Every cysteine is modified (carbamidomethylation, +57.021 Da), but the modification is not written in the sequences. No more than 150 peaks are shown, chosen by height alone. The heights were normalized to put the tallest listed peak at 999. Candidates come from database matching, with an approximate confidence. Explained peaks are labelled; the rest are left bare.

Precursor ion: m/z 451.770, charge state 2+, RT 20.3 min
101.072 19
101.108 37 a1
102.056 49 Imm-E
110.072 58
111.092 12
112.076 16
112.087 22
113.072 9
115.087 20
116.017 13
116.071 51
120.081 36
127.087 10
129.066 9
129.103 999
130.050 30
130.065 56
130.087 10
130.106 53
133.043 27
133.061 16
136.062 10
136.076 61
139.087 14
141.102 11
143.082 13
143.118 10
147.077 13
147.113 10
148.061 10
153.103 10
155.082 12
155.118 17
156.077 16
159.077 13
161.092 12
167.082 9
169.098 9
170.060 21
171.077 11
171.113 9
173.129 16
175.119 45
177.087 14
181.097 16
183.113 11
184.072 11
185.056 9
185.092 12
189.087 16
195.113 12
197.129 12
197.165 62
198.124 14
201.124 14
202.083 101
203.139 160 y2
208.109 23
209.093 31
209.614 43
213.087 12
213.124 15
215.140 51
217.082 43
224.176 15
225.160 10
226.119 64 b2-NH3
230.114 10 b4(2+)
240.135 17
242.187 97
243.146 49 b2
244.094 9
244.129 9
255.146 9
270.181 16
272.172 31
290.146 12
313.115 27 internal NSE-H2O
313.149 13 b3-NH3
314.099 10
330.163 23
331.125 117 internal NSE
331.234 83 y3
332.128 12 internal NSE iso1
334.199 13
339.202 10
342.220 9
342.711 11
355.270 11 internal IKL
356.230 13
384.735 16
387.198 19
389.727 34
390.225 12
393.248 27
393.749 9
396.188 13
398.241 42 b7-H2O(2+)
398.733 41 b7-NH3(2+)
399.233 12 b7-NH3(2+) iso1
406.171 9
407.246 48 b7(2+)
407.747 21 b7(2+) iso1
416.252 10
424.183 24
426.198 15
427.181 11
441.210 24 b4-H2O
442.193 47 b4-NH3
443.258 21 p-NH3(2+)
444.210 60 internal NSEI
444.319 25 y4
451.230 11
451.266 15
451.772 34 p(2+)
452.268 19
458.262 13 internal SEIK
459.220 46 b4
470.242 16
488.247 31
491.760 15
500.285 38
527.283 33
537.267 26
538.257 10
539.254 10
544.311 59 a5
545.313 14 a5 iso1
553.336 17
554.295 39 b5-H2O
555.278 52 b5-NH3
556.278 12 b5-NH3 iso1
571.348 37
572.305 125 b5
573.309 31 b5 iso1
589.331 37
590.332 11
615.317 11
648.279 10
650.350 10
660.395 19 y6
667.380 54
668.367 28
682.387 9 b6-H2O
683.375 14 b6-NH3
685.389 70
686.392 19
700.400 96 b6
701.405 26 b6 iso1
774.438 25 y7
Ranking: {"KNSEIKLA": 0.99}
Formula: C39H71N11O13 | Monoisotopic mass: 901.5233 Da | Share of listed intensity explained: 32% | Bonds covered: 6 of 7 | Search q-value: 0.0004 | Order not fixed by the main ion series: S3-E4

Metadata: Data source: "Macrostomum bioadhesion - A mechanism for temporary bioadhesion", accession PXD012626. Origin (species): Macrostomum lignano. Sample details: strain: DV1; material: tail tissue; extract: deglycosylated. The protein sample was treated with Lys-N for digestion. How were the spectra acquired? On Q Exactive, using HCD.